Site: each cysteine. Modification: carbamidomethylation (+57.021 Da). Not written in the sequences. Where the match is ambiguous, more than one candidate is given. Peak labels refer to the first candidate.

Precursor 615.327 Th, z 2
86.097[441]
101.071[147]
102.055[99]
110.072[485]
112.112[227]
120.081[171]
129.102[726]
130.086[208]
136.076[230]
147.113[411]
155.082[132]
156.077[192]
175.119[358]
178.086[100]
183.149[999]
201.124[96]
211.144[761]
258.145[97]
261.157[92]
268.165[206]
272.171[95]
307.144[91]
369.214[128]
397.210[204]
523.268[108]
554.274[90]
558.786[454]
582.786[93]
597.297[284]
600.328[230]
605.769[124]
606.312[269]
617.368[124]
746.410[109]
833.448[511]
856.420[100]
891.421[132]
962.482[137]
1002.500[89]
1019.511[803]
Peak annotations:
- 147.113: y1 +K
- 617.368: y5
- 746.410: y6 +E
- 833.448: y7 +S
- 962.482: y8 +E
- 1019.511: y9 +G
- 211.144: b2 +[+26.0157]-LA
- 268.165: b3 +G
- 397.210: b4 +E
- 129.102: y1-H2O
- 130.086: y1-NH3
- 112.112: a1
- 183.149: a2
- 369.214: a4
- 86.097: Imm-L/I
- 102.055: Imm-E
Shortlist:
#1 [+26.0157]-LAGESESNLRK, probability 45%
Precursor neutral mass: 1228.639 Da

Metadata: The sample is from Mus musculus. Conditions of this sample: strain: C57BL/6; material: jejunum enterocytes. Proteins were subjected to digestion with trypsin. MS2 fragmentation method: HCD.